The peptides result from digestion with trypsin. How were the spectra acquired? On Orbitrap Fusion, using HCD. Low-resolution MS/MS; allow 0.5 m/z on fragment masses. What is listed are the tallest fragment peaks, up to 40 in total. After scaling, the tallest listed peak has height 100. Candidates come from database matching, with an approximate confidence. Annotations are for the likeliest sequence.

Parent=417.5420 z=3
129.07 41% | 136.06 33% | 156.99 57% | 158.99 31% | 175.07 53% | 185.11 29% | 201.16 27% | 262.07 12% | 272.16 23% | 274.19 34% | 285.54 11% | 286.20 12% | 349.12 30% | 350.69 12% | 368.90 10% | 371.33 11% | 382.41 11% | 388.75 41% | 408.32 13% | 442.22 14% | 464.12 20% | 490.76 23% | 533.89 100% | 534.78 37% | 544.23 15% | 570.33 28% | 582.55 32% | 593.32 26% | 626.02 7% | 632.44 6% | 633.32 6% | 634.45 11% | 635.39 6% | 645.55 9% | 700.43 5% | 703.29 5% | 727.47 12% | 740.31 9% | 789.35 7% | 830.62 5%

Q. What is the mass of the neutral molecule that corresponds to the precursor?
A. By the relation M = (m/z − 1.00728) × 3, M is 1249.604 Da.

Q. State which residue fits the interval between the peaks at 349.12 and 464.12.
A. The gap amounts to 115.00; the matching residue is aspartate (D) at residue mass 115.03.

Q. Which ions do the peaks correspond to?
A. 175.07 y1, 262.07 y2, 349.12 y3, 464.12 y4, 593.32 y5, 740.31 y6, 533.89 y9²⁺, 582.55 y10²⁺, 388.75 y10³⁺, 185.11 b2, 156.99 a2 or y1-H2O

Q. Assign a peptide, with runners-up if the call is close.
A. SPGRLFEDSSR
Chance of being right: 99%

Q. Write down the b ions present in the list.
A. b2.

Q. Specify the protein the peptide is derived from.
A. Citron Rho-interacting kinase (Cit, P49025), residues 2021 to 2031.

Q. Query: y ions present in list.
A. y1, y2, y3, y4, y5, y6, y9 and y10.